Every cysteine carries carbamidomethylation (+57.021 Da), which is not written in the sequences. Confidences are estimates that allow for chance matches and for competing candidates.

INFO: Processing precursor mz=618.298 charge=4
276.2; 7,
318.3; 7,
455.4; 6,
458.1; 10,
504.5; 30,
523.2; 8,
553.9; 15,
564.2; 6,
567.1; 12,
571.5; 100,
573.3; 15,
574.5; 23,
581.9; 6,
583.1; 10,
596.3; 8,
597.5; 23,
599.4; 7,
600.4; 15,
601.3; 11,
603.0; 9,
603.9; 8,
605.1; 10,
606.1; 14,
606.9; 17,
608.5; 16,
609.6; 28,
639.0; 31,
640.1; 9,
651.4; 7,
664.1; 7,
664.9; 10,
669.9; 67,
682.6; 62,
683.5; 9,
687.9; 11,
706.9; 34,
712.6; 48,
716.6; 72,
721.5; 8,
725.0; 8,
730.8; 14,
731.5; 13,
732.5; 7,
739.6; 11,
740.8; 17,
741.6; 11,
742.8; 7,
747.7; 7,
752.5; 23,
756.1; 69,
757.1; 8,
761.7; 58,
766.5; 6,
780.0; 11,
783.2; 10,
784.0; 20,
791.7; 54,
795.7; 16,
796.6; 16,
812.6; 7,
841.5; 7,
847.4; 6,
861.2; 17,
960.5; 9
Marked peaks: 553.9 [y9++]; 639.0 [y11++]; 682.6 [y12++]; 455.4 [y12+++]; 756.1 [y13++]; 812.6 [y14++]; 861.2 [y15++]; 574.5 [y15+++]; 669.9 [y18+++]; 712.6 [y19+++]; 761.7 [y20+++]; 847.4 [b8]; 960.5 [b9]; 504.5 [y13+++ or y8++]
Putative peptide: STFQGNDPLFSGLVNEHHDLSR
Certainty: 99%
Alternatives: -
Chemical formula: C107H160N32O36
Calculated monoisotopic mass: 2469.1673 Da
Explained intensity: 37%
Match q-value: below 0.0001
Observed mass: 2469.163 Da
Stretches of unproven order: S1-T2, G5-D7, G12-L13, V14-R22

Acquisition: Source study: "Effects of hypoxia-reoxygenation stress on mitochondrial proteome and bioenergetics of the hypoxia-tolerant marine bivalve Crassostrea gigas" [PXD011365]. The specimen is from Magallana gigas. Experimental condition: material: gill mitochondria; extract: phosphoprotein-enriched mitochondrial proteins. Proteins were subjected to digestion with trypsin. Fragment m/z values are accurate only to about 0.5.